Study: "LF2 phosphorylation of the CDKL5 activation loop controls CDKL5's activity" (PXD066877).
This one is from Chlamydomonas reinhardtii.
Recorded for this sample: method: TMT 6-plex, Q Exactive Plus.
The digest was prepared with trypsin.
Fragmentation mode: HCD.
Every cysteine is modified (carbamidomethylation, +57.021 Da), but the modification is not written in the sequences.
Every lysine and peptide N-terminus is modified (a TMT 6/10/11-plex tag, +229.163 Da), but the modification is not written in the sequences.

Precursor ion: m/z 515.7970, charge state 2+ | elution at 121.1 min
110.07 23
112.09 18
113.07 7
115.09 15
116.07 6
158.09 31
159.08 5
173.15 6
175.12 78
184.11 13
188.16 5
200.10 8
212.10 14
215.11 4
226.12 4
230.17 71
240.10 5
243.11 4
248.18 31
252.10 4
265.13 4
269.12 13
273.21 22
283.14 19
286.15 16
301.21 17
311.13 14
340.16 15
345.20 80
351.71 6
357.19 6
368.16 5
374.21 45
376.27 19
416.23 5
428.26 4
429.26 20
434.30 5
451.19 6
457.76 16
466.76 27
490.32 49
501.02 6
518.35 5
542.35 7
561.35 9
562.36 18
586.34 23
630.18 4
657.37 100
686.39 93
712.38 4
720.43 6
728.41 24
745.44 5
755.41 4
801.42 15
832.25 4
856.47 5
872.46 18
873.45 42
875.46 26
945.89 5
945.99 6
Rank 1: AQLDAQR - 0.75; else other - 0.25
Precursor neutral mass: 1029.579 Da
Fragment assignments:
| m/z | ion |
|---|---|
| 112.09 | imm R-17 |
| 158.09 | y1-17 |
| 175.12 | y1 |
| 230.17 | tag ion |
| 273.21 | a1 |
| 286.15 | y2-17 |
| 301.21 | b1 |
| 357.19 | y3-17 |
| 374.21 | y3 |
| 429.26 | b2 |
| 542.35 | b3 |
| 657.37 | b4 |
| 728.41 | b5 |
| 856.47 | b6 |